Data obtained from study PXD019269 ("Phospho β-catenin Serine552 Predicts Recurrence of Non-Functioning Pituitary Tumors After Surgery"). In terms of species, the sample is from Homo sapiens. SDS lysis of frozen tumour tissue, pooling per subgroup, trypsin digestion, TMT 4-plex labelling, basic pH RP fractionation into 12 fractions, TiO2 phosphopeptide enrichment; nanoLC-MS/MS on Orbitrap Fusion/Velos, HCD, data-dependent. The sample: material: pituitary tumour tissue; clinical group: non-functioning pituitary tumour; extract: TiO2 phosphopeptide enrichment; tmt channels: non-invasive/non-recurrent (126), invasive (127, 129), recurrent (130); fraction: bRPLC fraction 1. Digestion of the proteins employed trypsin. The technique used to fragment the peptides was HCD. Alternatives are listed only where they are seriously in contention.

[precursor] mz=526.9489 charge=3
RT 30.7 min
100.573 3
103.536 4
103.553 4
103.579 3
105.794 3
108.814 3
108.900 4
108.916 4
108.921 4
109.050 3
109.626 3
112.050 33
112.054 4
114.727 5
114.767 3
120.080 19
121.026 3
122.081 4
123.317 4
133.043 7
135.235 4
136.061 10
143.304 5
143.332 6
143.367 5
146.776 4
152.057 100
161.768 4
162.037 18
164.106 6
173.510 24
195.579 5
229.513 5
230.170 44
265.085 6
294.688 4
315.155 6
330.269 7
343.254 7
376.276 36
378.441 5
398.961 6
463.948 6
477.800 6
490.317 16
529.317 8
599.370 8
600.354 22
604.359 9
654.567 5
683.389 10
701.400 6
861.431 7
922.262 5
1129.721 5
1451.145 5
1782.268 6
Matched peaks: {"y1": 376.276, "y2": 490.317, "y3": 604.359, "b1": 343.254, "b3": 529.317, "b4": 600.354, "b5": 701.400, "b6": 861.431, "b5-H2O": 683.389, "imm(C(cam))": 133.043, "whole tag": 230.170}
Interpretation: (tmt)-LQ(deam)GATC(cam)NNNK(tmt) (confidence 98%)
Molecular formula: C59[13C]8H113N17[15N]2O22S; Theoretical neutral mass: 1577.8237 Da; Mass error: +0.7 ppm; Matched intensity: 30%; Cleavages seen: 8 of 9; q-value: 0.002; Taxon: Homo sapiens; Measured neutral mass: 1577.825 Da